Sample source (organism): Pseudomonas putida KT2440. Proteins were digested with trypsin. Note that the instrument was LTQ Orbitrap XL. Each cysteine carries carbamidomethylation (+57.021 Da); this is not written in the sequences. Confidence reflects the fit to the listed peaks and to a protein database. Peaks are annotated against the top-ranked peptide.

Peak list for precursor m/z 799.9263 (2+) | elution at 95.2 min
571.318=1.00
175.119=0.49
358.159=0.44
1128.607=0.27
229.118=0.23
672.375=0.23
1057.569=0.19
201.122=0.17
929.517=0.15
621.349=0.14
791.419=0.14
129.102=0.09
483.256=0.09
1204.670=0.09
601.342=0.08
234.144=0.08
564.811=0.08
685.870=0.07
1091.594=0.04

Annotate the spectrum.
{"y(1)": 175.119, "y(5)": 601.342, "y(6)": 672.375, "y(8)": 929.517, "y(9)": 1057.569, "y(10)": 1128.607, "y(10)^2": 564.811, "y(11)^2": 621.349, "y(12)^2": 685.870, "b(2)": 229.118, "b(3)": 358.159, "a(2)": 201.122, "precursor-NH3^2": 791.419}

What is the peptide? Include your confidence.
DLELAQEKAGQQLR
How sure: 99%

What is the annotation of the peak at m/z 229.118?
m/z 229.118, ion b(2), the first 2 residues (DL), charge 1+.

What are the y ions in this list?
y1, y5, y6, y8, y9, y10, y11 and y12.